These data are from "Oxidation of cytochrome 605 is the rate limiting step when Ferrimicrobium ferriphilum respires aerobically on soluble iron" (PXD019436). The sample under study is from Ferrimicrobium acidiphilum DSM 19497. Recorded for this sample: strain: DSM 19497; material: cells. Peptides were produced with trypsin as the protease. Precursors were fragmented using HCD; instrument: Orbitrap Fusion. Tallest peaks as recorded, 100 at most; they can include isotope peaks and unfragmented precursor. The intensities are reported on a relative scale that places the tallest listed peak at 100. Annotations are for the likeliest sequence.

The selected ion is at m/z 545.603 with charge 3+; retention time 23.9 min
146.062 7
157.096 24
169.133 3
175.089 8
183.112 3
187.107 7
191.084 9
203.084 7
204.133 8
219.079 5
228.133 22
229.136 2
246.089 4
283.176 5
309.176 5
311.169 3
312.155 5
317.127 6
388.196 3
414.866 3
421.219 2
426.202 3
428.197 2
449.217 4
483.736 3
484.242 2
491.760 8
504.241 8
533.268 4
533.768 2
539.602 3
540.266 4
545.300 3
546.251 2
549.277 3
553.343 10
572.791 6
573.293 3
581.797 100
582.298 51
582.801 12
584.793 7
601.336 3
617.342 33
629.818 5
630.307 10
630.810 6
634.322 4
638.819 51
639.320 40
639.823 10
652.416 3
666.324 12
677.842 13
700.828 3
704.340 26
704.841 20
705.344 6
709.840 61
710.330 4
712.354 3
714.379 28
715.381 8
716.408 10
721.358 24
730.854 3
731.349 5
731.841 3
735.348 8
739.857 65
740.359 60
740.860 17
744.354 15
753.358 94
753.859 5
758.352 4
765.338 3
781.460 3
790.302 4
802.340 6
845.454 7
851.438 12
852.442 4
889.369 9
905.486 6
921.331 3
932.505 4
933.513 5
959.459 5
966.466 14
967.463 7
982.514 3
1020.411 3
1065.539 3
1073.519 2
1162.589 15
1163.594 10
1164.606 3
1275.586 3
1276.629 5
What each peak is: 157.096 is b2; 175.089 is int AM-CO; 187.107 is y2-NH3; 203.084 is int AM; 204.133 is y2; 228.133 is b3; 229.136 is b3 M+1; 246.089 is int MN; 311.169 is int NPV; 312.155 is int PVD; 317.127 is int AMN; 449.217 is int PVDH; 483.736 is y10 2+; 484.242 is y10 2+ M+1; 504.241 is y6; 533.268 is y11 2+; 533.768 is y11 2+ M+1; 539.602 is p-H2O 3+; 572.791 is y12-H2O 2+; 573.293 is y12-H2O 2+ M+1; 581.797 is y12 2+; 582.298 is y12 2+ M+1; 582.801 is y12 2+ M+2; 629.818 is y13-H2O 2+; 630.307 is y13-NH3 2+; 630.810 is y13-NH3 2+ M+1; 638.819 is y13 2+; 639.320 is y13 2+ M+1; 639.823 is y13 2+ M+2; 704.340 is y14 2+; 704.841 is y14 2+ M+1; 705.344 is y14 2+ M+2; 714.379 is y8; 715.381 is y8 M+1; 730.854 is y15-H2O 2+; 731.349 is y15-NH3 2+; 739.857 is y15 2+; 740.359 is y15 2+ M+1; 740.860 is y15 2+ M+2; 851.438 is y9; 852.442 is y9 M+1; 966.466 is y10; 967.463 is y10 M+1; 1065.539 is y11; 1162.589 is y12; 1163.594 is y12 M+1; 1164.606 is y12 M+2; 1276.629 is y13
ID: GVAMNPVDHPLGGGEGK (prob. 0.99)
Modified residues: none; Elemental formula: C69H111N21O23S; Cleavages seen: 10 of 16; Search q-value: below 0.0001
Another precursor seems to contribute: MSSYADHEVPVM[Oxidation]VR/3 at m/z 546.25, with 219.079 is b2; 617.342 is y5; 716.408 is y6; 845.454 is y7; 982.514 is y8; 1020.411 is b9